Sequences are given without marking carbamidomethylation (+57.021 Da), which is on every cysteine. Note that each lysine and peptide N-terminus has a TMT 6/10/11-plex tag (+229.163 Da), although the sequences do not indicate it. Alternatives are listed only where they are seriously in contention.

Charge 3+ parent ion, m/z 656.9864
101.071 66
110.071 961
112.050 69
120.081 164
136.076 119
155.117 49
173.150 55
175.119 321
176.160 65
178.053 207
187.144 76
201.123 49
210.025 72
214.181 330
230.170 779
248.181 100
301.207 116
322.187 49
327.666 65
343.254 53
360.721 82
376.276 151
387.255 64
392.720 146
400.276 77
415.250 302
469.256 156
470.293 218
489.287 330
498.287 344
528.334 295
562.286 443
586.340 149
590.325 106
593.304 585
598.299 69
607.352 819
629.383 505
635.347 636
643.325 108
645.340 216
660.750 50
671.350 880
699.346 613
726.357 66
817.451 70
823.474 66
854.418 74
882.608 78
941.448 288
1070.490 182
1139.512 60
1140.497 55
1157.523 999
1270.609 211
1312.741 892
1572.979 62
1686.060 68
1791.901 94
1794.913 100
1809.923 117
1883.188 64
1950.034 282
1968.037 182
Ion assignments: 175.119: y1, 322.187: y2, 469.256: y3, 598.299: y4, 726.357: y5, 854.418: y6, 941.448: y7, 1070.490: y8, 1157.523: y9, 1270.609: y10, 301.207: b1, 415.250: b2, 562.286: b3, 699.346: b4, 1139.512: y9-H2O, 1140.497: y9-NH3, 498.287: b3-CH4SO, 635.347: b4-CH4SO, 387.255: a2, 671.350: a4, 101.071: immonium Q, 110.071: immonium H, 120.081: immonium F, 230.170: intact tag
ID: ANM[Oxidation]HISESQQEFFR - 99%
Modified residues: oxidation on M3
Chemical formula: C82[13C]4H130N23[15N]O27S
Theoretical neutral mass: 1967.9363 Da
Share of listed intensity explained: 52%
Cleavages seen: 13 of 13
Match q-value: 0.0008

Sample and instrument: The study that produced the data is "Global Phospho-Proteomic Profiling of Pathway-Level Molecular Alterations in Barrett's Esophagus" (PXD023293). Organism: Homo sapiens. Sample conditions: material: esophageal biopsy; multiplexed: Barrett's esophagus, paired adjacent normal and non-Barrett's control biopsies. enzyme=trypsin. The data come from Q Exactive HF-X. Peaks come from MaxQuant's processed lists, in which most multiply charged fragments are given as 1+.